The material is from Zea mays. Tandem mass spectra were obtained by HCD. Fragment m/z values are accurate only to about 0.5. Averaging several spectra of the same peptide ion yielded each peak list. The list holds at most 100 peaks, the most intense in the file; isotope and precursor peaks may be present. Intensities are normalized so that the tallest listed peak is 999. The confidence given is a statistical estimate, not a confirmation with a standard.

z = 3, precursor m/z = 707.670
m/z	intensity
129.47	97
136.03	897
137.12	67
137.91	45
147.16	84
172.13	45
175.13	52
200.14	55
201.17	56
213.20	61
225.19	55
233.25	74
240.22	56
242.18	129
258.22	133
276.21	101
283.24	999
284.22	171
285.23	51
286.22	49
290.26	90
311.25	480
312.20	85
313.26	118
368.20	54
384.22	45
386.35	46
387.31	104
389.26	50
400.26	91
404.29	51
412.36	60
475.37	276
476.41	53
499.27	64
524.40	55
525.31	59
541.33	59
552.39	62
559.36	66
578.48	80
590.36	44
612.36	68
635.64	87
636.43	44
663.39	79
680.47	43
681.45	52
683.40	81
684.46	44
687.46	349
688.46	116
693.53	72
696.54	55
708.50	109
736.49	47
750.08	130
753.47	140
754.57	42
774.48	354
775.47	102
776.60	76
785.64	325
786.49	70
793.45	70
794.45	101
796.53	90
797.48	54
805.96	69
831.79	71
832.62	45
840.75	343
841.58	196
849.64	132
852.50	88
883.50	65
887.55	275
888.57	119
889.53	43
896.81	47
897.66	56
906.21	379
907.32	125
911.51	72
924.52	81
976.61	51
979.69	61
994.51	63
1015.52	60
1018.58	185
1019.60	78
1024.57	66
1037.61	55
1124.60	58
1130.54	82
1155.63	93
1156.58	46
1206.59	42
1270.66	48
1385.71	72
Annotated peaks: 147.16 = y1 +K; 276.21 = y2 +E; 404.29 = y3 +Q; 475.37 = y4 +A; 590.36 = y5 +D; 687.46 = y6 +P; 774.48 = y7 +S; 887.55 = y8 +L; 1018.58 = y9 +M; 1155.63 = y10 +H; 578.48 = y10++; 1270.66 = y11 +D; 1385.71 = y12 +D; 693.53 = y12++; 750.08 = y13++ +L; 785.64 = y14++ +A; 849.64 = y15++ +Q; 906.21 = y16++ +I; 311.25 = b2 +YF; 736.49 = b6; 258.22 = y2-H2O; 386.35 = y3-H2O; 387.31 = y3-NH3; 283.24 = a2; 136.03 = immonium Y; 476.41 = y4 M+1; 688.46 = y6 M+1; 775.47 = y7 M+1; 888.57 = y8 M+1; 1019.60 = y9 M+1; 1156.58 = y10 M+1
Assignment: YFIQALDDHMLSPDAQEK
How sure: secure, 99%
Close rivals: none found
Modifications: none
Elemental formula: C94H141N23O31S
Calculated monoisotopic mass: 2119.9885 Da
Backbone bonds with an ion: 16 of 17
Order taken from the database: Y1-F2